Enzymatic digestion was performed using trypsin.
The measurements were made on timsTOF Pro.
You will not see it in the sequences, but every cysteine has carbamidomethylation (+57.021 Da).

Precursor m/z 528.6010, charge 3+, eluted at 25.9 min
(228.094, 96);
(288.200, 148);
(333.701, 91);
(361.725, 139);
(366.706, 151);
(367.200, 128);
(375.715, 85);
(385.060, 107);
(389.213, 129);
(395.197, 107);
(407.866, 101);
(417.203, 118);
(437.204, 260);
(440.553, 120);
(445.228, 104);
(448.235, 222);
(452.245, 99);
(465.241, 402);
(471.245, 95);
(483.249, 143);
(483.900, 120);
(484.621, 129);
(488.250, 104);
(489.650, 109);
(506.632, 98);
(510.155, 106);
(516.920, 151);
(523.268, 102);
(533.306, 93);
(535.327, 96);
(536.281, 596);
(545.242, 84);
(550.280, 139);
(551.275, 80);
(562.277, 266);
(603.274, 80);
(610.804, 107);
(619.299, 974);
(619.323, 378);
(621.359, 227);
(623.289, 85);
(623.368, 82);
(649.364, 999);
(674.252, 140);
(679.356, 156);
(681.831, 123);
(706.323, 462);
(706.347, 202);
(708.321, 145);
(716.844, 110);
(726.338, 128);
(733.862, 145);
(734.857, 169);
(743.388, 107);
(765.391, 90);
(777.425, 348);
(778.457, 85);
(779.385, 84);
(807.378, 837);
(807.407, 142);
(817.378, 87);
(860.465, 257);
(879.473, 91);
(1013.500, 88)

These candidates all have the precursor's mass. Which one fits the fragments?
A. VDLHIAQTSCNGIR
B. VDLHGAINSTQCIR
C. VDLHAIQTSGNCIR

It is C, VDLHAIQTSGNCIR.

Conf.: 0.99
Assignments: 288.200 = y2, 389.213 = b7++, 448.235 = y3, 465.241 = b4, 483.249 = b9++, 536.281 = b5, 545.242 = y4-NH3, 551.275 = y10-H2O++, 562.277 = y4, 619.299 = y5, 649.364 = b6, 706.323 = y6, 733.862 = y13-H2O++, 777.425 = b7, 807.378 = y7, 860.465 = b8-H2O